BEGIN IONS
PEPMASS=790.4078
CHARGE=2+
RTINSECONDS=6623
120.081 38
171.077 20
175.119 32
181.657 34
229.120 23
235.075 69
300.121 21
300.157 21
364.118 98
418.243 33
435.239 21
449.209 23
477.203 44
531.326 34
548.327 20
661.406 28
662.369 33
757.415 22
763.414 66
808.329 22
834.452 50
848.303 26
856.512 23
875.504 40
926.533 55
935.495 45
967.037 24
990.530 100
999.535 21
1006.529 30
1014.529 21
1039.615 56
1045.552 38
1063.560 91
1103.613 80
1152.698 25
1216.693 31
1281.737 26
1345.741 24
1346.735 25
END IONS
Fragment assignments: 990.53: y8 | 364.12: b3 | 1103.61: y9 | 235.08: b2 | 1039.62: y9-CH4SO | 926.53: y8-CH4SO | 477.20: b4 | 875.50: y7 | 175.12: y1 | 1216.69: y10 | 661.41: y5 | 1281.74: y11-CH4SO | 1152.70: y10-CH4SO | 1346.74: y11 iso1 | 1345.74: y11 | 449.21: a4 | 435.24: y3 | 300.12: b3-CH4SO | 548.33: y4 | 171.08: b2-CH4SO
Call: SM[+15.9949]ELLDDVILM[+15.9949]LR
Confidence: high
Elemental formula: C67H118N16O23S2
Theoretical neutral mass: 1578.7997 Da
Precursor error: +0.8 ppm
Protein match: Probable enoyl-CoA hydratase EchA12 (echA12, P9WNN7)
Probably co-isolated: TDNDTWDLASSVGATATMIATAR/3 at m/z 790.04, with 418.24: y4 | 531.33: y5 | 662.37: y6 | 763.41: y7 | 834.45: y8 | 848.30: b7 | 935.50: y9 | 1063.56: y11

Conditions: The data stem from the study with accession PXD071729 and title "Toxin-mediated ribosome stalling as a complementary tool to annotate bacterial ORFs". The analysed material came from Mycobacterium tuberculosis H37Rv. Cultures induced with anhydrotetracycline 36 h, labelled with azidohomoalanine 12 h; newly synthesized proteins captured on alkyne click-chemistry resin, on-column trypsin digestion; label-free LC-MS/MS on Orbitrap Eclipse. The peptides come from proteins digested with trypsin. Instrument: Orbitrap Eclipse.